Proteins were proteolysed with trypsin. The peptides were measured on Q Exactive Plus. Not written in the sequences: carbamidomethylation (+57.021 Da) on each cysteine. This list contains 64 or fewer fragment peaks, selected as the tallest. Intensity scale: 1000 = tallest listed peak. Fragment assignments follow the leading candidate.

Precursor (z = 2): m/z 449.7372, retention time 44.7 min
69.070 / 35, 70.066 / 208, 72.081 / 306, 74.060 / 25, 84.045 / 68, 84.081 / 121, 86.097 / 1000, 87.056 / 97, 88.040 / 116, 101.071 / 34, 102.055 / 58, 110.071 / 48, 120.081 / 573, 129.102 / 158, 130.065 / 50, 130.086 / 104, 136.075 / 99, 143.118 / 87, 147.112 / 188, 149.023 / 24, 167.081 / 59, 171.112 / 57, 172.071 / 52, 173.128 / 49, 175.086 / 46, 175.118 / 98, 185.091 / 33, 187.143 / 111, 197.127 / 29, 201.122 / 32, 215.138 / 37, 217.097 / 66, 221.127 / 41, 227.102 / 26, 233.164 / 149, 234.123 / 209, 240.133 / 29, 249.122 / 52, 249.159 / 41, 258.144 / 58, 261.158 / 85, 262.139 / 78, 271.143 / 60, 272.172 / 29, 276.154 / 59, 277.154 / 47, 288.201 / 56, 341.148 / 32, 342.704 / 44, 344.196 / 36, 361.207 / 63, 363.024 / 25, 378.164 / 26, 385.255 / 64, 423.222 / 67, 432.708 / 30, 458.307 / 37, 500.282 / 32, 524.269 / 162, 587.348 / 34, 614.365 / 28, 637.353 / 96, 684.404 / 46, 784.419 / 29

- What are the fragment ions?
  74.060 = imm(T) | 84.045 = imm(E-H2O) | 84.081 = imm(K-NH3) | 86.097 = imm(L/I) | 87.056 = a1 | 102.055 = imm(E) | 120.081 = imm(F) | 129.102 = y1-H2O | 130.086 = y1-NH3 | 147.112 = y1 | 187.143 = int(LT-CO) | 197.127 = int(LT-H2O) | 215.138 = int(LT) | 221.127 = int(TF-CO) | 233.164 = int(FL-CO) | 234.123 = a2 | 249.122 = int(TF) | 258.144 = y2-H2O | 261.158 = int(FL) | 276.154 = y2 | 378.164 = int(TFE) | 423.222 = y3 | 524.269 = y4 | 637.353 = y5 | 784.419 = y6

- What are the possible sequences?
  NFLTFEK
Posterior probability: 99%
Alternative assignments: nothing close

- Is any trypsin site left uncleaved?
  No site was missed.

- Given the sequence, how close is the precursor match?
  The calculated value is m/z 449.7371, and the resulting error is +0.3 ppm.

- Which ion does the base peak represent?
  m/z 86.097 is labelled imm(L/I), which refers to the immonium ion of leucine or isoleucine.

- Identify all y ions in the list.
  y1, y2, y3, y4, y5 and y6.